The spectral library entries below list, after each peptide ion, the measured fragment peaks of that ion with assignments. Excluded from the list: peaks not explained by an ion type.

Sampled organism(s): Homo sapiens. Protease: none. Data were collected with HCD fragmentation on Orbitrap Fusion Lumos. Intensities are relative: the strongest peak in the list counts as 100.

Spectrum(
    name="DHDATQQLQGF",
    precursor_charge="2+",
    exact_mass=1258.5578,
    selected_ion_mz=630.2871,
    peak_list=[(110.071,4,"immonium H"),(120.081,23,"immonium F"),(166.086,37,"y1"),(186.087,6,"int QG"),(223.108,31,"y2"),(242.150,16,"int QL"),(253.093,14,"b2"),(325.630,16,"b6-H2O²⁺"),(333.156,28,"y3-H2O"),(334.141,7,"y3-NH3"),(334.635,16,"b6²⁺"),(351.166,13,"y3"),(368.120,11,"b3"),(370.208,4,"int QQL"),(389.659,4,"b7-H2O²⁺"),(390.151,6,"b7-NH3²⁺"),(398.664,21,"b7²⁺"),(439.157,16,"b4"),(446.203,3,"b8-H2O²⁺"),(447.226,3,"y4-NH3"),(455.204,7,"b8²⁺"),(522.195,13,"b5-H2O"),(540.205,19,"b5"),(547.748,5,"b10²⁺"),(650.251,12,"b6-H2O"),(668.263,30,"b6"),(768.329,4,"a7"),(778.315,10,"b7-H2O"),(779.303,9,"b7-NH3"),(796.322,100,"b7"),(881.409,7,"a8"),(891.393,5,"b8-H2O"),(892.380,7,"b8-NH3"),(909.407,44,"b8"),(1020.437,3,"b9-NH3"),(1037.461,13,"b9"),(1094.490,4,"b10")]
)
How sure: 0.99

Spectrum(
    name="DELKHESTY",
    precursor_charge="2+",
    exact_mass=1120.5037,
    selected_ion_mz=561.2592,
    peak_list=[(110.071,21,"immonium H"),(136.076,43,"immonium Y"),(171.076,19,"int ST-H2O"),(182.081,63,"y1"),(189.087,13,"int ST"),(217.082,75,"a2"),(245.076,100,"b2"),(283.128,60,"y2"),(376.681,20,"b6²⁺"),(411.193,27,"b7-H2O²⁺"),(420.199,23,"b7²⁺"),(439.225,33,"y7²⁺"),(461.717,28,"b8-H2O²⁺"),(470.723,37,"b8²⁺"),(494.742,37,"y8-H2O²⁺"),(503.746,12,"y8²⁺"),(552.255,29,"parent-H2O²⁺"),(552.752,48,"parent-NH3²⁺"),(605.305,28,"b5-H2O"),(623.313,13,"b5"),(636.261,33,"y5"),(734.340,16,"b6-H2O"),(752.360,46,"b6"),(764.355,46,"y6"),(839.392,41,"b7"),(877.441,45,"y7"),(922.422,25,"b8-H2O"),(940.436,34,"b8")]
)
How sure: 0.99